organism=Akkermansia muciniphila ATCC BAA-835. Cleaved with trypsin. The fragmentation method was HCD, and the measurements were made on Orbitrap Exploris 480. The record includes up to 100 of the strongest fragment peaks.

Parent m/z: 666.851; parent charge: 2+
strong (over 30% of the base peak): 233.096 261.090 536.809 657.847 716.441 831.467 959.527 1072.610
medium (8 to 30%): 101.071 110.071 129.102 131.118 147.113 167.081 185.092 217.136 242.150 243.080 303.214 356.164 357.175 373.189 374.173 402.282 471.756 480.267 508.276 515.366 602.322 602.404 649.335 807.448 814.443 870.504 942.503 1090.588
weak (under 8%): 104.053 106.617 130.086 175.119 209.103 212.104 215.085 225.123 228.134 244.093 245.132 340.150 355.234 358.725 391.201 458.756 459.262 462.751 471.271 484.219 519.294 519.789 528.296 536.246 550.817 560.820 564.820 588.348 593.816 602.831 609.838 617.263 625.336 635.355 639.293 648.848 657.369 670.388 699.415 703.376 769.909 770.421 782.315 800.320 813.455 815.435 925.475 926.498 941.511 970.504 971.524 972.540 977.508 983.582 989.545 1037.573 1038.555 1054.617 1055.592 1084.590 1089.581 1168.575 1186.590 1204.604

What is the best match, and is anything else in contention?
EMLQDNSLVRK (99%)

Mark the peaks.
831.47 -> y7, 959.53 -> y8, 657.85 -> prec-H2O(2+), 536.81 -> y9(2+), 261.09 -> b2, 1072.61 -> y9, 233.10 -> a2, 716.44 -> y6, 942.50 -> y8-NH3, 242.15 -> int(LQ), 471.76 -> y8-NH3(2+), 480.27 -> y8(2+), 129.10 -> y1-H2O, 303.21 -> y2, 356.16 -> b3-H2O, 814.44 -> y7-NH3, 402.28 -> y3, 374.17 -> b3, 243.08 -> b2-H2O, 515.37 -> y4, 101.07 -> Q immonium, 373.19 -> int(MLQ), 602.40 -> y5, 147.11 -> y1, 357.18 -> int(LQD), 217.14 -> int(ML-CO), 813.46 -> y7-H2O, 1055.59 -> y9-NH3, 941.51 -> y8-H2O, 244.09 -> int(QD), 528.30 -> y9-NH3(2+), 699.42 -> y6-NH3, 1186.59 -> b10, 593.82 -> y10-NH3(2+), 358.73 -> y6(2+), 104.05 -> M immonium, 245.13 -> int(ML), 484.22 -> b4-H2O, 800.32 -> b7-H2O, 130.09 -> y1-NH3, 617.26 -> b5, 1168.58 -> b10-H2O
Another precursor seems to contribute: TREVLAHHAIPAGANLTVK (3+), giving 670.39 -> b6, 807.45 -> b7, 870.50 -> y9, 983.58 -> y10